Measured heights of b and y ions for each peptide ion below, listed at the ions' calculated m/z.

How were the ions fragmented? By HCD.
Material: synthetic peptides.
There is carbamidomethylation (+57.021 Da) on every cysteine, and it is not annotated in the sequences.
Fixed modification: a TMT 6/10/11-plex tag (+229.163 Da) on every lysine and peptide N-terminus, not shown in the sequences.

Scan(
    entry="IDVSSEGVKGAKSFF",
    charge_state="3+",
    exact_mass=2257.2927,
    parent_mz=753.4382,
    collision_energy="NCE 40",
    peakList=[
    (458.2812, 999, "b2"),
    (343.2543, 370, "b1"),
    (885.5032, 310, "y6"),
    (699.9291, 210, "y9++"),
    (851.4824, 210, "y12++"),
    (557.3496, 200, "b3"),
    (917.4777, 200, "b7"),
    (1016.5461, 180, "b8"),
    (644.3817, 160, "b4"),
    (687.4056, 160, "b9++"),
    (860.4563, 150, "b6"),
    (757.4446, 140, "y4"),
    (901.0167, 140, "y13++"),
    (731.4137, 130, "b5"),
    (958.5301, 110, "y14++"),
    (621.8842, 80, "y7++"),
    (828.4817, 70, "y5"),
    (715.9164, 50, "b10++"),
    (751.4349, 40, "b11++")
]
)

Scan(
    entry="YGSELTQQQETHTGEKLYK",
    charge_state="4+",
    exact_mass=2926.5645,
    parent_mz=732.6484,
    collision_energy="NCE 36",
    peakList=[
    (666.3297, 999, "b4"),
    (648.9000, 959, "y7++"),
    (779.4137, 929, "b5"),
    (717.4294, 789, "y8++"),
    (767.9533, 749, "y9++"),
    (880.4614, 669, "b6"),
    (832.4746, 649, "y10++"),
    (598.3762, 619, "y6++"),
    (896.5039, 470, "y11++"),
    (1008.5200, 370, "b7"),
    (376.2757, 270, "y1"),
    (960.5332, 240, "y12++"),
    (1136.5785, 220, "b8"),
    (505.3441, 160, "y4++"),
    (539.3391, 160, "y2"),
    (478.6221, 150, "y8+++"),
    (652.4232, 110, "y3"),
    (537.2870, 100, "b3"),
    (1195.7451, 90, "y6"),
    (1024.5625, 80, "y13++"),
    (1393.6797, 80, "b10"),
    (393.2336, 70, "b1"),
    (816.3968, 70, "b12++"),
    (1264.6371, 70, "b9"),
    (512.3046, 60, "y9+++"),
    (555.3188, 60, "y10+++"),
    (569.8654, 60, "y5++"),
    (866.9206, 60, "b13++"),
    (1075.0863, 60, "y14++"),
    (717.0600, 50, "y14+++"),
    (450.2550, 40, "b2"),
    (598.0050, 40, "y11+++"),
    (640.6912, 40, "y12+++"),
    (1296.7927, 40, "y7"),
    (1494.7274, 40, "b11"),
    (683.3774, 30, "y13+++"),
    (845.7867, 30, "y18+++")
]
)

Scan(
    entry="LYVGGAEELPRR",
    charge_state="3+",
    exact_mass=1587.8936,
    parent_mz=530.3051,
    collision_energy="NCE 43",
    peakList=[
    (175.1190, 999, "y1"),
    (506.3176, 899, "b2"),
    (343.2543, 779, "b1"),
    (271.1821, 460, "y4++"),
    (719.4290, 390, "b5"),
    (428.2728, 260, "y3"),
    (214.6400, 240, "y3++"),
    (335.7034, 190, "y5++"),
    (605.3860, 190, "b3"),
    (790.4661, 170, "b6"),
    (662.4075, 160, "b4"),
    (623.8306, 110, "y11++"),
    (492.7647, 100, "y9++"),
    (919.5087, 100, "b7"),
    (542.2989, 80, "y10++"),
    (541.3569, 70, "y4"),
    (984.5221, 70, "y9"),
    (1048.5513, 60, "b8"),
    (927.5007, 50, "y8"),
    (400.2247, 40, "y6++"),
    (464.2540, 40, "y8++"),
    (670.3995, 40, "y5"),
    (331.2201, 30, "y2"),
    (435.7432, 30, "y7++"),
    (707.8983, 20, "b11++"),
    (799.4421, 20, "y6"),
    (1083.5906, 20, "y10"),
    (166.1137, 10, "y2++"),
    (870.4792, 10, "y7")
]
)

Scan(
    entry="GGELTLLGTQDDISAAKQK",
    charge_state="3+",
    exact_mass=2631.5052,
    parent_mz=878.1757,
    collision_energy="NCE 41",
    peakList=[
    (473.2557, 999, "b3"),
    (687.3875, 779, "b5"),
    (586.3398, 609, "b4"),
    (800.4716, 310, "b6"),
    (376.2757, 210, "y1"),
    (344.2131, 170, "b2"),
    (504.3343, 150, "y2"),
    (287.1917, 120, "b1"),
    (913.5556, 90, "b7"),
    (861.5922, 40, "y3"),
    (932.6293, 40, "y4"),
    (970.5771, 40, "b8"),
    (1090.6985, 30, "y6"),
    (545.8528, 10, "y6++"),
    (602.3949, 10, "y7++"),
    (1071.6248, 10, "b9"),
    (1429.7372, 10, "b12")
]
)

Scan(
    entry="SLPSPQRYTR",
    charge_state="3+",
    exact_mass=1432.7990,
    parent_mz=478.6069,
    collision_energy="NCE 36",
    peakList=[
    (430.2863, 999, "b2"),
    (614.3711, 430, "b4"),
    (175.1190, 390, "y1"),
    (502.7672, 230, "y8++"),
    (317.2022, 200, "b1"),
    (439.2299, 140, "y3"),
    (630.3509, 140, "b9++"),
    (559.3093, 110, "y9++"),
    (410.7249, 90, "y6++"),
    (498.2954, 90, "b7++"),
    (276.1666, 50, "y2"),
    (1004.5272, 40, "y8"),
    (527.3391, 30, "b3"),
    (820.4424, 30, "y6"),
    (298.1692, 20, "y4++"),
    (454.2408, 20, "y7++"),
    (579.8271, 20, "b8++"),
    (839.4824, 20, "b6"),
    (595.3311, 10, "y4"),
    (907.4744, 10, "y7")
]
)

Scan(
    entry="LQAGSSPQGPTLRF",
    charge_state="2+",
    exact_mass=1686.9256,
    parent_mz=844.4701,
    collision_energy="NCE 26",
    peakList=[
    (343.2543, 999, "b1"),
    (471.3128, 649, "b2"),
    (761.9306, 480, "b13++"),
    (773.4355, 480, "b6"),
    (542.3500, 360, "b3"),
    (915.5047, 250, "y8"),
    (1345.6859, 240, "y13"),
    (686.4034, 190, "b5"),
    (1146.5902, 190, "y11"),
    (1217.6273, 170, "y12"),
    (998.5468, 160, "b8"),
    (690.3933, 150, "y6"),
    (599.3714, 110, "b4"),
    (1055.5682, 90, "b9"),
    (633.3719, 70, "y5"),
    (1002.5367, 70, "y9"),
    (322.1874, 60, "y2"),
    (435.2714, 60, "y3")
]
)